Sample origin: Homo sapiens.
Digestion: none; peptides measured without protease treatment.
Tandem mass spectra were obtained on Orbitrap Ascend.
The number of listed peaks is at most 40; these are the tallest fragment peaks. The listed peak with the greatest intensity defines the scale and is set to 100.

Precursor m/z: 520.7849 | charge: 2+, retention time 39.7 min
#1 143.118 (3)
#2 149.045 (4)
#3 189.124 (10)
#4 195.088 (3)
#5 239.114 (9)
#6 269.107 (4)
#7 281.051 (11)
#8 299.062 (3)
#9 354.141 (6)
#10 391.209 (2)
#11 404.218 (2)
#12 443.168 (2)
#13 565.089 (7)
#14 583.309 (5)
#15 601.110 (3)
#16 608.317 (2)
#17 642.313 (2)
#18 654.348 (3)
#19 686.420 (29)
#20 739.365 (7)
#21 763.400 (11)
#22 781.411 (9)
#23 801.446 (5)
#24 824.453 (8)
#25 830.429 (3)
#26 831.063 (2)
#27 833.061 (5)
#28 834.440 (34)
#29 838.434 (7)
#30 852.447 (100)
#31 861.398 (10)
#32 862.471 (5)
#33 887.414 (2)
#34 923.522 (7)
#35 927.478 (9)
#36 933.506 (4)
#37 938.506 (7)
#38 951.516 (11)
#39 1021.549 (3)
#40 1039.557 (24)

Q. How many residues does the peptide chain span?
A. 10 amino acid residues.

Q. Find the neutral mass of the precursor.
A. 1039.555 Da, the result of (m/z minus 1.00728) times 2.

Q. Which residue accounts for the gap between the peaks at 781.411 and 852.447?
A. That is a gap of 71.036, so it matches alanine (A) (residue mass 71.037).

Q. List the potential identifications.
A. LPKEDPTAVA (confident, 99%)

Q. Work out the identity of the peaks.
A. 189.124 [y2+]; 391.209 [b7++]; 583.309 [b5+]; 763.400 [b7-H2O+]; 781.411 [b7+]; 824.453 [a8+]; 830.429 [y8+]; 834.440 [b8-H2O+]; 852.447 [b8+]; 923.522 [a9+]; 927.478 [y9+]; 933.506 [b9-H2O+]; 951.516 [b9+]
Looks chimeric with: THDPRTVTL (2+, m/z 520.28): 239.114 [b2+]; 354.141 [b3+]; 686.420 [y6+]; 801.446 [y7+]; 938.506 [y8+]